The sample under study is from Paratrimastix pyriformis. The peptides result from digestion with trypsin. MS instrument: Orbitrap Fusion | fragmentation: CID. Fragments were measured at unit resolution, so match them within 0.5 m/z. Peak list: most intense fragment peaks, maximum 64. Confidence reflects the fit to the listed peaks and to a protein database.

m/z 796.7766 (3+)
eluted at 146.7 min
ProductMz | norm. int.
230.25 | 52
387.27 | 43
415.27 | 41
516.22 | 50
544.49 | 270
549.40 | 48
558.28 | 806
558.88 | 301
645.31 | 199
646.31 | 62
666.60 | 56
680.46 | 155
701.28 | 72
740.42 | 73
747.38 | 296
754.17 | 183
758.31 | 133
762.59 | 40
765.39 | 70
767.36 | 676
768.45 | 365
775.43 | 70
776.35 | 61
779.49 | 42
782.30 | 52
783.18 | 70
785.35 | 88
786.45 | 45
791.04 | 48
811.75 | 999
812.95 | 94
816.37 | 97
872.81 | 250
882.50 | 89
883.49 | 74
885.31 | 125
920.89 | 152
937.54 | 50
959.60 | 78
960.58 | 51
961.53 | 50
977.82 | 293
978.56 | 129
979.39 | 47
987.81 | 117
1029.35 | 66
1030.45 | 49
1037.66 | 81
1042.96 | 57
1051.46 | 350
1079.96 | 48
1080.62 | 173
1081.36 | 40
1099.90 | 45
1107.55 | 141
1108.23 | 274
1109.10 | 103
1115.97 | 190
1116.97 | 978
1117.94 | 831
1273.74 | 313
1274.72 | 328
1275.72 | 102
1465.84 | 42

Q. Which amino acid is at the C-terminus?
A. R = arginine.

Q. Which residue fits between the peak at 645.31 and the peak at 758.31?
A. Gap: 113.00 | Match: leucine or isoleucine (L/I) | Residue mass: 113.08

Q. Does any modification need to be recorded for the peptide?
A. Modified: yes (a TMT 6/10/11-plex tag on the N-terminus and a TMT 6/10/11-plex tag on K6).

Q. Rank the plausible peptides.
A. (tmt)-GQTELK(tmt)PFFDFANFIR
Estimated probability: 0.99

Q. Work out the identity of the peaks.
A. 549.40 = y4; 767.36 = y6; 882.50 = y7; 1029.35 = y8; 1273.74 = y10; 816.37 = y11++; 544.49 = y11+++; 872.81 = y12++; 987.81 = y14++; 415.27 = b2; 516.22 = b3; 645.31 = b4; 758.31 = b5; 558.28 = b6++; 680.46 = b8++; 754.17 = b9++; 811.75 = b10++; 885.31 = b11++; 920.89 = b12++; 977.82 = b13++; 1107.55 = b15++; 978.56 = y14-H2O++; 740.42 = b5-H2O; 387.27 = a2; 1051.46 = y15++ or b14++; 791.04 = prec-H2O+++; 646.31 = b4 isotope; 768.45 = y6 isotope; 1030.45 = y8 isotope